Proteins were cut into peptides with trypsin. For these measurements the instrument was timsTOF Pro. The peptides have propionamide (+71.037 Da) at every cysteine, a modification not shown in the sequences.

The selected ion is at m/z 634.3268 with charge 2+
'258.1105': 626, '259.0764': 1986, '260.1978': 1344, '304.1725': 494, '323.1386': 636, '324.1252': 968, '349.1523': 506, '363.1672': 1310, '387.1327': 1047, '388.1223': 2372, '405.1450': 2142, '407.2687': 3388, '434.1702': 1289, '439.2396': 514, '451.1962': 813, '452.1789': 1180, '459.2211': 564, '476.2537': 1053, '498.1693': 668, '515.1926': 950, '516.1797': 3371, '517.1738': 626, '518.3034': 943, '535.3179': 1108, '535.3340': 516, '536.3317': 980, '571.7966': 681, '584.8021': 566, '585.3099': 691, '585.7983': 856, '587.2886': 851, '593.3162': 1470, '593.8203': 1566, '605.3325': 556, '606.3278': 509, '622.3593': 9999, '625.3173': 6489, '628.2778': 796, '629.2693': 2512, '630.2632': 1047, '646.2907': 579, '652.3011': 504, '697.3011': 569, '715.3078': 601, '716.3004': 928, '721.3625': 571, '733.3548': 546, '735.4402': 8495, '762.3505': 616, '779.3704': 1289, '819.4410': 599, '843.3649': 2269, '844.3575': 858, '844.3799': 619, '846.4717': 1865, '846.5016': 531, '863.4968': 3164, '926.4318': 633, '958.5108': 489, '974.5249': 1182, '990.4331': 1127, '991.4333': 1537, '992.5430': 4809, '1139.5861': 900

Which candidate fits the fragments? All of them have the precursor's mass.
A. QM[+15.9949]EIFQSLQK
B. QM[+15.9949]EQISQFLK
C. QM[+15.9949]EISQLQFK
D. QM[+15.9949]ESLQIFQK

B - QM[+15.9949]EQISQFLK. Ion types: b and y; matched: 4 for A, 10 for B, 5 for C and 5 for D.

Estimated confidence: 99%
Fragment annotation:
260.1978: y2
407.2687: y3
535.3179: y4
622.3593: y5
735.4402: y6
863.4968: y7
992.5430: y8
1139.5861: y9
405.1450: b3
646.2907: b5
518.3034: y4-NH3
605.3325: y5-NH3
846.4717: y7-NH3
974.5249: y8-H2O
259.0764: b2-NH3
387.1327: b3-H2O
388.1223: b3-NH3
515.1926: b4-H2O
516.1797: b4-NH3
628.2778: b5-H2O
629.2693: b5-NH3
715.3078: b6-H2O
716.3004: b6-NH3
843.3649: b7-H2O
844.3575: b7-NH3
990.4331: b8-H2O
991.4333: b8-NH3
625.3173: p-H2O^2+
258.1105: int(EQ)
363.1672: int(SQF)
476.2537: int(ISQF)